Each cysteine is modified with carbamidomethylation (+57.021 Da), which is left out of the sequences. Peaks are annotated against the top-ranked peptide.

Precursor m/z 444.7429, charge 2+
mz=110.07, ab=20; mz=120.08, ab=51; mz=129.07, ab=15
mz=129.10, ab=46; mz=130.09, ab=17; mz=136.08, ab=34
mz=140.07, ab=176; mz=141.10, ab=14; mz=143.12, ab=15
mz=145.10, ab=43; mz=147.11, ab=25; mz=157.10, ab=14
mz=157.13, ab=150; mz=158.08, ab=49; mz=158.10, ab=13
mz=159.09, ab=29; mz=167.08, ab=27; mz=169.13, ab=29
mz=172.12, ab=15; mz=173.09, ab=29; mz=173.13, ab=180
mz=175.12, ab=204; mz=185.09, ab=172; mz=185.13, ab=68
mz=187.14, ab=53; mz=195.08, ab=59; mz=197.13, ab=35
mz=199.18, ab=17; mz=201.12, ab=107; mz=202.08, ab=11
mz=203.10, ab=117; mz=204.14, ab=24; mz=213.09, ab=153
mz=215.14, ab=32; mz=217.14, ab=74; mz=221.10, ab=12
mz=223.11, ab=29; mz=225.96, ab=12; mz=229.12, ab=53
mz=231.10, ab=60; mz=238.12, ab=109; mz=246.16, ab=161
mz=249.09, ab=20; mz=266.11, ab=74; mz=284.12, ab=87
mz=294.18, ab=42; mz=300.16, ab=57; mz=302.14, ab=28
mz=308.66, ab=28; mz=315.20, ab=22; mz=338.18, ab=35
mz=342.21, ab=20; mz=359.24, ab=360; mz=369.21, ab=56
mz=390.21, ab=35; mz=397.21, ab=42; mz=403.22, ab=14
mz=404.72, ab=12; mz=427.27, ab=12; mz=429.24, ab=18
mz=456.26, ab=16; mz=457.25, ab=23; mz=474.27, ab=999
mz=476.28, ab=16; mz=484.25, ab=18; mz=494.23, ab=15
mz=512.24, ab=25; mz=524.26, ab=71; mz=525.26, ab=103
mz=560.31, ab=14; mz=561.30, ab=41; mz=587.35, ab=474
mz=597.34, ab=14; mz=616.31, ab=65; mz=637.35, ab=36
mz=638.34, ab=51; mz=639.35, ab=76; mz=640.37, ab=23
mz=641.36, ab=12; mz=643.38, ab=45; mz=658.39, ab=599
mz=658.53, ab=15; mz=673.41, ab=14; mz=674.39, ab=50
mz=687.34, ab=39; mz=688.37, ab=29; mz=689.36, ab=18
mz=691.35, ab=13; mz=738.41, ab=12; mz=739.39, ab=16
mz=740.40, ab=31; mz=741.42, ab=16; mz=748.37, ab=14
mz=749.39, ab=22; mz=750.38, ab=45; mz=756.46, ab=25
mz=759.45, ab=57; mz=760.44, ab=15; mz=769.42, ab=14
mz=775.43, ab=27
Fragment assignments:
- y1 +R, 175.12
- y2 +A, 246.16
- y3 +L, 359.24
- y4 +D, 474.27
- y5 +L, 587.35
- y5++, 294.18
- y6 +A, 658.39
- b2 +ET, 231.10
- b3 +A, 302.14
- y1-NH3, 158.10
- y4-H2O, 456.26
- y4-NH3++, 229.12
- y6-NH3, 641.36
- y7-H2O, 741.42
- b2-H2O, 213.09
- b3-H2O, 284.12
- b4-H2O, 397.21
- b5-H2O, 512.24
- a2, 203.10
- int(TA-CO), 145.10
- int(AL-CO), 157.13
- int(TA), 173.09
- int(AL), 185.13
- int(ALD), 300.16
Sequence: ETALDLAR [secure]
Elemental formula: C37H65N11O14
Monoisotopic mass: 887.4712 Da
Precursor error: +0.0 ppm
Matched intensity: 57%
Cleavages seen: 6 of 7
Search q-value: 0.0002
Measured neutral mass: 887.471 Da
Order taken from the database: E1-T2

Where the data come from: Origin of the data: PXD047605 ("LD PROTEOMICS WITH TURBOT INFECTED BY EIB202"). The sample derives from Scophthalmus maximus. Turbot were injected intraperitoneally with PBS, live Edwardsiella piscicida EIB202, or inactivated EIB202 to test how immune stimulation changes the liver lipid droplet proteome. Liver lipid droplets were isolated 48 hours after injection and analysed by label-free quantitative proteomics. Sample conditions: material: liver lipid droplets; time: 48 hours post-injection; treatment: PBS injection (control). The proteins underwent trypsin digestion. Mass spectrometer: Q Exactive HF. Fragmentation method: HCD.